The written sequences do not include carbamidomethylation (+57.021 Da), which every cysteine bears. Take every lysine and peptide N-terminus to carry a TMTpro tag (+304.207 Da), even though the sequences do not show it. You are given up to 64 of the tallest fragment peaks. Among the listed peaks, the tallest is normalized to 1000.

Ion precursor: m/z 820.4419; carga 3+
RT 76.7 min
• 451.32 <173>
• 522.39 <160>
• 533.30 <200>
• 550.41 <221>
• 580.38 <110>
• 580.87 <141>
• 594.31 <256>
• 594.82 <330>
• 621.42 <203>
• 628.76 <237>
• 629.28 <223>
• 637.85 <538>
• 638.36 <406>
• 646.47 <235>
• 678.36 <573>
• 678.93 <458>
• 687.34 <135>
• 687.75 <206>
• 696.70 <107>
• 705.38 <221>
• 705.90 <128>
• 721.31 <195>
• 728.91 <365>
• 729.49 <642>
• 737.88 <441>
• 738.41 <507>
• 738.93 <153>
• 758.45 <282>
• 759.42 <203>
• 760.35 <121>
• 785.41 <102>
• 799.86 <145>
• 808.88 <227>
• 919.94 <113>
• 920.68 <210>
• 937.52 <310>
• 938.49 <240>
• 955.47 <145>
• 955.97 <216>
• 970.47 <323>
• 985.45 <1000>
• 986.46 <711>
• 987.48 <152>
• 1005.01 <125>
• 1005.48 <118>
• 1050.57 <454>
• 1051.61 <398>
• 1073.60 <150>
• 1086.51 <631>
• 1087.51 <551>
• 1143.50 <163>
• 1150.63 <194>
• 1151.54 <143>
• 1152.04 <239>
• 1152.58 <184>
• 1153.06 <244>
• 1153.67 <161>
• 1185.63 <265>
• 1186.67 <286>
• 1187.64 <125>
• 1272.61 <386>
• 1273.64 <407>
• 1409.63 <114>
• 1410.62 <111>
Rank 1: LDLYQIHSVTPESPALTDR (prob. 99%)
Elemental formula: C103[13C]7H176N26[15N]2O35
Error: +0.4 ppm
Intensity explained: 44%
Bond coverage: 8 of 18
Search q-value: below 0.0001
Protein match: L-fuco-beta-pyranose dehydrogenase (KY5_1356c, A0A291Q4I1)
Position in protein: 138-156
Species: Streptomyces formicae
Measured neutral mass: 2458.304 Da
Peaks accounted for: 985.45 [y_9]; 1086.51 [y_10]; 1185.63 [y_11]; 1272.61 [y_12]; 1409.63 [y_13]; 705.38 [y_13++]; 533.30 [b_2]; 646.47 [b_3]; 937.52 [b_5]; 1050.57 [b_6]; 594.82 [b_7++]; 637.85 [b_8++]; 687.34 [b_9++]; 738.41 [b_10++]; 678.36 [b_9-H2O++]; 728.91 [b_10-H2O++]; 986.46 [y_9 13C]; 1087.51 [y_10 13C]; 1410.62 [y_13 13C]

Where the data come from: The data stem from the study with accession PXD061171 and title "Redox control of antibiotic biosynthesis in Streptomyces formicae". Sampled organism(s): Streptomyces formicae. Sample conditions: material: whole-cell biomass; medium: SFM agar; time: 5 days growth. Peptides were generated by digestion with trypsin. The instrument was Orbitrap Eclipse, and the fragmentation method was CID. Fragment m/z values are accurate only to about 0.5.